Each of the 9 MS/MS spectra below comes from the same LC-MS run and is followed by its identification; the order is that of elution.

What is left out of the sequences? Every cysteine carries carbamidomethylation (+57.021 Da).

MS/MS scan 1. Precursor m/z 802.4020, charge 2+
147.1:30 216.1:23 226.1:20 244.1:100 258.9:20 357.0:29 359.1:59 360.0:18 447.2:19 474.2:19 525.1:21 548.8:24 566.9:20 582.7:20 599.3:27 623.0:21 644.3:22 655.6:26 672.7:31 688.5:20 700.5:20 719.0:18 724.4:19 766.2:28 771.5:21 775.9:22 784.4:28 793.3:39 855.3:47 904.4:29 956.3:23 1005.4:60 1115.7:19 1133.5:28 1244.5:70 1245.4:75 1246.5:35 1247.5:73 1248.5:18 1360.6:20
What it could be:
1) NEINQTTDIQTAQK	near certain, 99%
From protein: tRNA-dihydrouridine synthase (HMPREF0389_00145, D6GRE0) | Organism: Filifactor alocis
Marked peaks: {"147.1": "y1", "216.1": "a2", "226.1": "b2-H2O", "244.1": "b2", "357.0": "b3", "447.2": "y4", "599.3": "b5", "688.5": "y6", "793.3": "parent-H2O++", "904.4": "y8", "1005.4": "y9", "1133.5": "y10", "1247.5": "y11", "1248.5": "y11 13C", "1360.6": "y12"}

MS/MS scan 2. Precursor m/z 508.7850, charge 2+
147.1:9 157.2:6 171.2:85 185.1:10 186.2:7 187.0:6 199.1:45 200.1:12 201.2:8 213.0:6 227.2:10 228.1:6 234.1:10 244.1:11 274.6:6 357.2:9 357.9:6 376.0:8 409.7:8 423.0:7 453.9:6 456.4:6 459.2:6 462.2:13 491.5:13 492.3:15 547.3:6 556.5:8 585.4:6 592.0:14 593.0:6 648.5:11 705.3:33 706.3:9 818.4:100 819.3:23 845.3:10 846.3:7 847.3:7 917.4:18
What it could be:
1) VVINELDSK	near certain, 99%
From protein: NlpC/P60 family protein (HMPREF0389_00362, D6GS06) | Organism: Filifactor alocis
Marked peaks: {"147.1": "y1", "171.2": "a2", "199.1": "b2", "234.1": "y2", "409.7": "y7++", "459.2": "y8++", "462.2": "y4", "705.3": "y6", "706.3": "y6 13C", "818.4": "y7", "819.3": "y7 13C", "917.4": "y8"}

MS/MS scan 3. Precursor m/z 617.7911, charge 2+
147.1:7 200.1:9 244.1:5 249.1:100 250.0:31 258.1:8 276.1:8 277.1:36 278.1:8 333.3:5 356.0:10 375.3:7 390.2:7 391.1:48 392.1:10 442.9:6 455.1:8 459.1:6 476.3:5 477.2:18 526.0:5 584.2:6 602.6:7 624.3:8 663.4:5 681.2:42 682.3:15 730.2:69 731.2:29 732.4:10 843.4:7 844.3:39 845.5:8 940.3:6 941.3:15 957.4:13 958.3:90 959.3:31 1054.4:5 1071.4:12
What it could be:
1) YLNYGFSGGEK	near certain, 99%
From protein: FeS assembly ATPase SufC (sufC, D6GQY1) | Organism: Filifactor alocis
Marked peaks: {"147.1": "y1", "249.1": "a2", "258.1": "y2-H2O", "276.1": "y2", "277.1": "b2", "333.3": "y3", "390.2": "y4", "391.1": "b3", "392.1": "b3 13C", "459.1": "y5-H2O", "477.2": "y5", "624.3": "y6", "681.2": "y7", "682.3": "y7 13C", "844.3": "y8", "940.3": "y9-H2O", "941.3": "b9-H2O or y9-NH3", "958.3": "y9", "1054.4": "y10-NH3", "1071.4": "y10 or b10-NH3"}

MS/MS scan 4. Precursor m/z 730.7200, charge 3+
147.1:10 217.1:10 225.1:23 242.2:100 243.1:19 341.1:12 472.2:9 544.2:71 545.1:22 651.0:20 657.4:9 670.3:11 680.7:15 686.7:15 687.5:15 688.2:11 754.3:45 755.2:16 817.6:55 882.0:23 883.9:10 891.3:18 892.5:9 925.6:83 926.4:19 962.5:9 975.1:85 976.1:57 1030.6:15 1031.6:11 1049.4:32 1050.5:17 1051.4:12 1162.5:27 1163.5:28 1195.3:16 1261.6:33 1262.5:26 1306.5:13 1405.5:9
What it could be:
1) IQVSEGDTVVLSAHPIPGNEK	near certain, 99%
From protein: Ribonuclease J (rnj, D6GQI8) | Organism: Filifactor alocis
Marked peaks: {"147.1": "y1", "225.1": "b2-NH3", "242.2": "b2", "341.1": "b3", "544.2": "y5", "545.1": "y5 13C", "657.4": "y6", "680.7": "y13++", "754.3": "y7", "755.2": "y7 13C", "817.6": "y16++", "882.0": "y17++", "891.3": "y8", "892.5": "y8 13C", "925.6": "y18++", "962.5": "y9", "975.1": "y19++", "1049.4": "y10", "1050.5": "y10 13C", "1162.5": "y11", "1261.6": "y12", "1262.5": "y12 13C"}

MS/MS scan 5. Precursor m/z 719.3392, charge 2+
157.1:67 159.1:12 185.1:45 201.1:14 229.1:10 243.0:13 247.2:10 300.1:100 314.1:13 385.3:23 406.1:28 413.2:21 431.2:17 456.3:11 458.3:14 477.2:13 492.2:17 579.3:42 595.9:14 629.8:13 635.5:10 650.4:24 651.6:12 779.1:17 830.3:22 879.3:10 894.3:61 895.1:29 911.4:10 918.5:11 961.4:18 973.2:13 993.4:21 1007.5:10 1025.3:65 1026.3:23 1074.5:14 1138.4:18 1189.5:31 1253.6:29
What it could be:
1) AIDLMDEASAM(+15.99)VR	near certain, 99%
From protein: Chaperone protein ClpB (clpB, D6GPV1) | Organism: Filifactor alocis
Marked peaks: {"157.1": "a2", "185.1": "b2", "300.1": "b3", "385.3": "a4", "413.2": "b4", "492.2": "y4", "579.3": "y5", "650.4": "y6", "651.6": "y6 13C", "779.1": "y7", "894.3": "y8", "895.1": "y8 13C", "1025.3": "y9", "1026.3": "y9 13C", "1138.4": "y10", "1253.6": "y11"}

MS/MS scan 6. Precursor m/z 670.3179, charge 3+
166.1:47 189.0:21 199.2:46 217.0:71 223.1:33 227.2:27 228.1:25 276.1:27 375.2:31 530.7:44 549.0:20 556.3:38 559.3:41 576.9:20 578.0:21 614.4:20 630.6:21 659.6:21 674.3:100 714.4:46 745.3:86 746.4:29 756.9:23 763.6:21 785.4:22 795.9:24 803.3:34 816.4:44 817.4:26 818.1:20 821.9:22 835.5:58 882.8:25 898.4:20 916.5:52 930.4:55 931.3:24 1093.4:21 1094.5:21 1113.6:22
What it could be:
1) SEVQDEDLYNAADLAVEK	near certain, 99%
From protein: Ribosome hibernation promoting factor (hpf, D6GT75) | Organism: Filifactor alocis
Marked peaks: {"189.0": "a2", "217.0": "b2", "276.1": "y2", "375.2": "y3", "559.3": "y5", "674.3": "y6", "745.3": "y7", "746.4": "y7 13C", "803.3": "b7", "816.4": "y8", "817.4": "y8 13C", "818.1": "b15++", "898.4": "b8-H2O", "916.5": "b8", "930.4": "y9", "931.3": "y9 13C", "1093.4": "y10"}

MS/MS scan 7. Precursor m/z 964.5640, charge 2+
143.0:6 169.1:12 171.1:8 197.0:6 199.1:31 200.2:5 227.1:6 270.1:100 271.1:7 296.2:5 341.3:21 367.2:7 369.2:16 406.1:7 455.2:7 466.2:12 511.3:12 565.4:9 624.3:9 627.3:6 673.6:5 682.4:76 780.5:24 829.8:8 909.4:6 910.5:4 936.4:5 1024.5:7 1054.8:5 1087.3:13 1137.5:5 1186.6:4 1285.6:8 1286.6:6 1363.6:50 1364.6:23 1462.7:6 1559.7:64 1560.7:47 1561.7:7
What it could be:
1) VVAVPVPEIDTAIIHVQK	near certain, 99%
From protein: Glutaconate CoA-transferase subunit A (gctA, D6GTN1) | Organism: Filifactor alocis
Marked peaks: {"171.1": "a2", "199.1": "b2", "270.1": "b3", "341.3": "a4", "369.2": "b4", "466.2": "b5", "511.3": "y4", "565.4": "b6", "624.3": "y5", "682.4": "y12++", "780.5": "y14++", "829.8": "y15++", "909.4": "y8", "910.5": "y8 13C", "1024.5": "y9", "1137.5": "y10", "1363.6": "y12", "1364.6": "y12 13C", "1462.7": "y13", "1559.7": "y14", "1560.7": "y14 13C"}

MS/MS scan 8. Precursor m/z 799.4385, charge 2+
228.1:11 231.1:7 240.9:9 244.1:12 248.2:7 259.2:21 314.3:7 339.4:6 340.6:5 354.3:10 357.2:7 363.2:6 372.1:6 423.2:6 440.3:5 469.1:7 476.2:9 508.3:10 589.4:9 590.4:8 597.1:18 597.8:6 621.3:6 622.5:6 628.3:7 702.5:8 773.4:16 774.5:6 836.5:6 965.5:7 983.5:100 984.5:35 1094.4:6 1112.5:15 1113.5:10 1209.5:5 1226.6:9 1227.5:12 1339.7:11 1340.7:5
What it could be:
1) EELNEPIAILLDTK	near certain, 99%
From protein: Pyruvate kinase (pyk, D6GS31) | Organism: Filifactor alocis
Marked peaks: {"240.9": "b2-H2O", "248.2": "y2", "259.2": "b2", "363.2": "y3", "372.1": "b3", "469.1": "b4-NH3", "476.2": "y4", "589.4": "y5", "597.1": "b5-H2O", "702.5": "y6", "773.4": "y7", "774.5": "y7 13C", "965.5": "y9-H2O", "983.5": "y9", "984.5": "y9 13C", "1112.5": "y10", "1113.5": "y10 13C", "1209.5": "y11-NH3", "1226.6": "y11", "1339.7": "y12", "1340.7": "y12 13C"}

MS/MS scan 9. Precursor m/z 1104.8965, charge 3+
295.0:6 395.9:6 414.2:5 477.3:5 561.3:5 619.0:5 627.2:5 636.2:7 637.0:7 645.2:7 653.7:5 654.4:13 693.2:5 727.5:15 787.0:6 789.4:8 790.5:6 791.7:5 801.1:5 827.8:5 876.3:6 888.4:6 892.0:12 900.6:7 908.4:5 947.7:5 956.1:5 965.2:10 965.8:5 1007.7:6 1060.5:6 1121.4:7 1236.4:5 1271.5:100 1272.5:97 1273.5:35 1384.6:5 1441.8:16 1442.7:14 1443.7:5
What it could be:
1) ESGSAFKDGQIDAFFVTAGIPNTAVTELAVTR	very likely, 90%
From protein: TRAP transporter solute receptor, TAXI family (HMPREF0389_00704, D6GPT1) | Organism: Filifactor alocis
Marked peaks: {"636.2": "y12++", "653.7": "b13++", "727.5": "b14++", "789.4": "y7", "888.4": "y8", "892.0": "b17-H2O++", "965.2": "b19++", "1060.5": "y10", "1271.5": "y12", "1272.5": "y12 13C", "1441.8": "y14", "1442.7": "y14 13C"}

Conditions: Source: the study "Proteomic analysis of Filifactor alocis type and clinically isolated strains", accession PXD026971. Taxonomy: Filifactor alocis. Conditions of this sample: material: cells; medium: fastidious anaerobe agar; time: 3 days; extract: tryptic digest (PreOmics iST). The protein sample was treated with trypsin for digestion. MS2 spectra: HCD, acquired on Orbitrap Fusion. Low-resolution MS/MS; allow 0.5 m/z on fragment masses.